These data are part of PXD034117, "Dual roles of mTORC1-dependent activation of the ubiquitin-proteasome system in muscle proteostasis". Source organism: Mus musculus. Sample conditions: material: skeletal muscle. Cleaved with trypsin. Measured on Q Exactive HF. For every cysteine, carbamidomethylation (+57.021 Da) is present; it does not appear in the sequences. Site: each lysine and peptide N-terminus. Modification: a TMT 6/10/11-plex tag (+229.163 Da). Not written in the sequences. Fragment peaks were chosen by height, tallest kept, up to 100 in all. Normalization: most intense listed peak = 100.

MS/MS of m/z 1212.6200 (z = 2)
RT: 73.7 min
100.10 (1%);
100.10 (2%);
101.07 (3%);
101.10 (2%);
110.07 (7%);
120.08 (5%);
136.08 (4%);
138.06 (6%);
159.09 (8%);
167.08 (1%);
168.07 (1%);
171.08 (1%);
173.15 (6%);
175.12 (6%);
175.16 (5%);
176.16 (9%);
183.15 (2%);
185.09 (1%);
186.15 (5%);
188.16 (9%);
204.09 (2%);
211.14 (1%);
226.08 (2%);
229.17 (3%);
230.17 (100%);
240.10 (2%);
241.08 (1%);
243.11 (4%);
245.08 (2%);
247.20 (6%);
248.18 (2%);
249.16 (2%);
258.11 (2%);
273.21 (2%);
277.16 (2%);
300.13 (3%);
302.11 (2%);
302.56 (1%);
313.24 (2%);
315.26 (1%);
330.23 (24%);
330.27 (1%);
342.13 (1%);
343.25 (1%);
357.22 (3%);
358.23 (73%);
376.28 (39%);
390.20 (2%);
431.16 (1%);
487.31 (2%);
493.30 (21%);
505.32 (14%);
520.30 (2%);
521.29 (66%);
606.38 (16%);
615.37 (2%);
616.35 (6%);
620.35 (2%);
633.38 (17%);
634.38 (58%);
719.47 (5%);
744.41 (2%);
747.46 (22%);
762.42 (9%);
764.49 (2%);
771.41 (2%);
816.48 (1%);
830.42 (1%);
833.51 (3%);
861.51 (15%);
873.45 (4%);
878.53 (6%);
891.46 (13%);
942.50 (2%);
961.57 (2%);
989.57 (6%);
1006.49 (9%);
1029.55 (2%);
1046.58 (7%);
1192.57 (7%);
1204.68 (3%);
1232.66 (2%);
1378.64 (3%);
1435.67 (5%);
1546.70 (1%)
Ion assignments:
- 376.28: y1
- 505.32: y2
- 633.38: y3
- 762.42: y4
- 891.46: y5
- 1006.49: y6
- 1192.57: y7
- 1378.64: y8
- 1435.67: y9
- 358.23: b1
- 521.29: b2
- 634.38: b3
- 747.46: b4
- 861.51: b5
- 989.57: b6
- 1046.58: b7
- 1232.66: b8
- 487.31: y2-H2O
- 615.37: y3-H2O
- 616.35: y3-NH3
- 744.41: y4-H2O
- 873.45: y5-H2O
- 1546.70: y10-NH3
- 1029.55: b7-NH3
- 330.23: a1
- 493.30: a2
- 606.38: a3
- 719.47: a4
- 833.51: a5
- 961.57: a6
- 1204.68: a8
- 240.10: int(EQ-H2O)
- 243.11: int(NQ)
- 245.08: int(DE)
- 249.16: int(YL-CO)
- 258.11: int(EQ)
- 277.16: int(YL)
- 300.13: int(NQG)
- 302.11: int(WD)
- 431.16: int(WDE)
- 101.07: imm(Q)
- 136.08: imm(Y)
- 159.09: imm(W)
- 230.17: intact tag
Proposed peptides:
1. QYLLNQGWWDEEQEK (confidence 99%)
Modifications: only the fixed ones
Elemental formula: C105[13C]8H164N24[15N]2O33
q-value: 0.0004
Protein match: 2-oxoisovalerate dehydrogenase subunit alpha, mitochondrial (Bckdha, P50136)
Measured neutral mass: 2423.225 Da